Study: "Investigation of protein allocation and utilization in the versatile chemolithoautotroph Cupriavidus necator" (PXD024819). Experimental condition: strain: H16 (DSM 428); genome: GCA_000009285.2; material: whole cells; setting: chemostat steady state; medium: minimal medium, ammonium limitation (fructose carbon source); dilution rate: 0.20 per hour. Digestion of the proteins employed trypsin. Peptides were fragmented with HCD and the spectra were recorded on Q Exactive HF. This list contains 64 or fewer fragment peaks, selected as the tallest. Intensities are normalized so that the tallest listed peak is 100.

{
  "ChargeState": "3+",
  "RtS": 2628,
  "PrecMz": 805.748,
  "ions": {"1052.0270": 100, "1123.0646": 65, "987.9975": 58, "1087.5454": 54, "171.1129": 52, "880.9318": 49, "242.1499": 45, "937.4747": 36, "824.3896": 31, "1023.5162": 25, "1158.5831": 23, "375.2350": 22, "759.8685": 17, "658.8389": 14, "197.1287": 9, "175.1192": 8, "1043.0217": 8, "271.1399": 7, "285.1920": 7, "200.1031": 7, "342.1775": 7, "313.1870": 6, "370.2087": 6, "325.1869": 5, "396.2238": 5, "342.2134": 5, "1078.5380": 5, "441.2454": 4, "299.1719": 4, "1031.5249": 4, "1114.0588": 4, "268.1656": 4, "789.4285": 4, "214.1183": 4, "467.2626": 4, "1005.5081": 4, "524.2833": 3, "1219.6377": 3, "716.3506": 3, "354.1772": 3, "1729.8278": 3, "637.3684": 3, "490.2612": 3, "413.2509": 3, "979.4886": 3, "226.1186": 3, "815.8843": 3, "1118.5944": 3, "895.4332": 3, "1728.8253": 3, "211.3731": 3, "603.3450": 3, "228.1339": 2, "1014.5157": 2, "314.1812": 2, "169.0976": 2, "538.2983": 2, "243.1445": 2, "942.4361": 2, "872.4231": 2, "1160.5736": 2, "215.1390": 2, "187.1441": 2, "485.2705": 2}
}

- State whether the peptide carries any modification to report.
  Negative.

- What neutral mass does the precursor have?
  2414.222 Da. Working: subtract the proton mass 1.00728 from the m/z, then multiply by 3.

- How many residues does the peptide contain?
  Peptide length = 23 residues.

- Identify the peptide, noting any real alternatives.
  VAAAGATLIESDREGGQWIDTVR (99%)

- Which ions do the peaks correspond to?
  1052.0270: y19++ | 1123.0646: y21++ | 987.9975: y17++ | 1087.5454: y20++ | 171.1129: b2 | 880.9318: y15++ | 242.1499: b3 | 937.4747: y16++ | 824.3896: y14++ | 1023.5162: y18++ | 1158.5831: y22++ | 375.2350: y3 | 759.8685: y13++ | 658.8389: y11++ | 197.1287: internal-TL-H2O | 175.1192: y1 | 1043.0217: y19-H2O++ | 271.1399: internal-AAAG | 285.1920: a4 | 200.1031: internal-AAG | 313.1870: b4 | 370.2087: b5 | 342.2134: a5 | 1078.5380: y20-H2O++ | 441.2454: b6 | 1031.5249: y9 | 1114.0588: y21-H2O++ | 789.4285: y6 | 214.1183: internal-AAA | 524.2833: b7-H2O | 716.3506: y12++ | 637.3684: b8-H2O | 490.2612: y4 | 413.2509: a6 | 979.4886: y17-NH3++ | 815.8843: y14-NH3++ | 603.3450: y5 | 872.4231: y15-NH3++ | 1160.5736: y10 | 215.1390: internal-TL | 187.1441: internal-TL-CO

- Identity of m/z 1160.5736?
  The identity of the m/z 1160.5736 peak is y10: the last 10 residues (EGGQWIDTVR), charge 1+.

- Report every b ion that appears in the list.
  b2, b3, b4, b5 and b6.

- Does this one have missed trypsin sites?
  Yes: after R13 (1 in all).